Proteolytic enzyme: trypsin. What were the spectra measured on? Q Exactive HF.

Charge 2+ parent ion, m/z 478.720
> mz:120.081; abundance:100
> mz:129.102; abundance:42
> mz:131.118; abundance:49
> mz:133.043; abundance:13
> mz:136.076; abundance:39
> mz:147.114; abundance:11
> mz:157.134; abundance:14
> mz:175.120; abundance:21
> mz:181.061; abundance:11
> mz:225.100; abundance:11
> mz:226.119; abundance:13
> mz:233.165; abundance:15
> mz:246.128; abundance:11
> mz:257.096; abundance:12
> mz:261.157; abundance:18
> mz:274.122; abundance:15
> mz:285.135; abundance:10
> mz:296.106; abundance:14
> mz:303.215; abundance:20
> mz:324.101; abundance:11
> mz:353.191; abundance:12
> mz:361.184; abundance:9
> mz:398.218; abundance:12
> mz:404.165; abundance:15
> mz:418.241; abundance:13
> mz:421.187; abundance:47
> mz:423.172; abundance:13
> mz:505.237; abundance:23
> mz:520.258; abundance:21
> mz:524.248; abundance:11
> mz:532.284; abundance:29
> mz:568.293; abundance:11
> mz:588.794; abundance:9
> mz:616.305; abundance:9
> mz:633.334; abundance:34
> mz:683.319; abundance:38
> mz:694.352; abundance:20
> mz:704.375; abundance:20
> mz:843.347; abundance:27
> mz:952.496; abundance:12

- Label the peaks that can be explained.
  129.102 = y1-H2O, 133.043 = immonium C(cam), 136.076 = immonium Y, 147.114 = y1, 246.128 = a2, 261.157 = y2, 274.122 = b2, 404.165 = y3-NH3, 421.187 = y3, 423.172 = C(cam)YV internal, 520.258 = y4, 683.319 = y5, 843.347 = y6

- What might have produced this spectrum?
    LC(cam)YVC(cam)NK, 99%

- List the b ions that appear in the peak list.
  b2.

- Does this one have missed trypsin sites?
  Zero missed sites.

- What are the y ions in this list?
  y1, y2, y3, y4, y5 and y6.

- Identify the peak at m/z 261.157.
  That peak, m/z 261.157, is y2: the last 2 residues (NK), charge 1+.